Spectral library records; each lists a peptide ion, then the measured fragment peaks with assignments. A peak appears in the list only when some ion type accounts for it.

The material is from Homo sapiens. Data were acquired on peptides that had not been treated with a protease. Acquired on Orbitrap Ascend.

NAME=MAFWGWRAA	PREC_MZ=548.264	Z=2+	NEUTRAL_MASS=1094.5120
120.081/57 <immonium F>
159.092/17 <immonium W>
175.090/39 <a2>
203.084/8 <b2>
317.195/9 <y3>
350.154/15 <b3>
503.274/16 <y4>
560.295/100 <y5>
746.366/55 <y6>
893.442/56 <y7>
964.483/67 <y8>
//
Chance of being right: 0.99